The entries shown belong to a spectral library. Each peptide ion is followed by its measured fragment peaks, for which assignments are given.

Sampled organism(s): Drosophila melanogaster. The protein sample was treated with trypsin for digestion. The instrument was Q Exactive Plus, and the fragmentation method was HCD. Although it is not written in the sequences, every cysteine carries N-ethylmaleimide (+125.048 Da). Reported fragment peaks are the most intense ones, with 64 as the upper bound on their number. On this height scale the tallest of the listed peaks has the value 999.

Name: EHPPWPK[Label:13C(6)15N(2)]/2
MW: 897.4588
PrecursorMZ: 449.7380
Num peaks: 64
63.231 70
70.066 281 immonium P
72.082 497
74.061 164
84.045 149 immonium E-H2O
84.081 167
86.097 999
88.040 98
90.095 170
101.072 236
102.056 119 a_1
110.072 332 immonium H
120.081 555
129.066 135
129.103 293
130.087 110
136.076 74
137.117 236 y_1-H2O
147.113 207
155.127 122 y_1
159.092 61 immonium W
166.061 97
173.129 137
175.119 152
185.128 73
185.165 74
201.124 112
221.104 380
231.113 88 b_4^2
237.123 63
237.135 62
239.114 98 a_2
249.098 749 b_2-H2O
249.123 97
250.082 139
252.180 220 y_2
260.197 86
267.109 706 b_2
316.686 78 y_5^2
361.026 70
363.023 116
381.193 151 int PPW
385.216 65 y_6^2
394.741 133
423.203 73
429.211 102
429.546 59
439.717 91
440.732 160 precursor-H2O^2
466.205 155
496.254 63
504.267 87
532.267 56
541.272 59
565.273 115
598.785 95
622.297 56
631.365 57
632.365 951 y_5
638.314 89
667.330 71
698.311 96
768.380 59
785.343 146
Certainty: fairly high, 95%

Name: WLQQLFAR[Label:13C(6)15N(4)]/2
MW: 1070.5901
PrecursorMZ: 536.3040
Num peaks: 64
84.045 92 immonium Q-NH3
84.081 52
86.097 999 immonium L/I
88.040 45
101.071 125 immonium Q
102.055 63
110.072 88
120.081 143 immonium F
129.102 85
130.065 152
132.081 82
136.076 69
137.117 62
143.118 42
147.113 88
159.092 709 immonium W
167.056 140
170.060 229
175.119 42
183.113 42
185.128 113 y_1
185.165 121
187.087 57
199.181 55
200.144 64
201.124 927
213.160 43
215.139 44
227.155 44
229.118 144
239.095 75
251.150 52
255.149 221
256.165 81 y_2
272.176 584 a_2
282.181 47
283.144 87
288.134 42
299.062 558
299.102 43
300.171 189 b_2
316.129 94
353.181 58
359.029 56
377.715 142
403.233 134 y_3
413.229 141
415.037 156
421.742 57
503.108 58
516.317 128 y_4
527.355 331
527.790 210 precursor-NH3^2
586.392 52
595.393 52
638.388 46
644.376 250 y_5
656.398 103
667.380 57
747.380 50
755.407 74 y_6-NH3
772.434 578 y_6
842.477 269
885.518 183 y_7
Certainty: high, 99%

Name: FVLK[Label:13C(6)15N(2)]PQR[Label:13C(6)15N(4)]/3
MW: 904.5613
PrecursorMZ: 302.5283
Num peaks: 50
63.358 13
63.360 15
70.066 23 immonium P
72.082 204 immonium V
84.081 11
86.097 230 immonium L/I
90.095 61
103.055 12
110.072 15
120.081 999 immonium F
129.103 19
130.065 18
136.076 20
136.113 23
136.120 11
137.117 734
147.113 15
170.060 40
173.129 12
175.119 25
185.127 63 y_1
185.165 111 int VL-CO
205.179 12
205.623 34 y_3^2
213.160 32 int VL
219.149 231 a_2
246.156 12
247.144 26 b_2
249.098 10
250.201 76 int LK[Label:13C(6)15N(2)]
264.666 33
268.979 66
273.176 11
273.678 135 y_4^2
285.010 30
287.663 11
313.186 12 y_2
329.719 10
330.220 124 y_5^2
345.225 29
379.254 13
379.754 114 y_6^2
388.730 23
389.222 24
409.237 30
410.239 638 y_3
432.257 14
529.347 17
546.348 128 y_4
659.432 23 y_5
Certainty: high, 99%

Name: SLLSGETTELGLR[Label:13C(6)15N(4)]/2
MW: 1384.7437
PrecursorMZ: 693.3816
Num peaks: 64
97.240 43
102.055 57 immonium E
104.053 65
110.072 66
119.172 49
120.081 138
128.107 39
129.103 97
136.076 135
137.117 64
147.113 62
155.127 53
158.093 89
171.113 47 int LG
171.149 165
173.129 700 a_2
175.119 62
183.113 38 b_2-H2O
185.128 92 y_1
185.165 36
186.088 67
187.071 52 int GE
187.144 51
199.144 182
201.124 999 b_2
215.139 60 int EL-CO
228.134 61
229.119 52
240.135 42
243.134 37 int EL
244.165 35
261.091 40
269.186 53
314.208 197 b_3
355.233 107 y_3
387.188 41 int LSGE
401.240 60 b_4
468.318 92 y_4
490.245 45
566.350 40
584.318 75 y_11-H2O^2
593.322 97 y_11^2
597.361 73 y_5
669.335 46
684.374 45 precursor-H2O^2
698.408 151 y_6
775.369 39
778.419 42
778.920 58
799.455 317 y_7
877.511 54
879.953 45
915.401 48
928.498 139 y_8
942.578 42
985.520 507 y_9
1028.415 49
1054.541 65 y_10-H2O
1071.554 63
1072.552 956 y_10
1073.469 45
1141.499 34
1185.637 260 y_11
1186.541 42
Certainty: high, 99%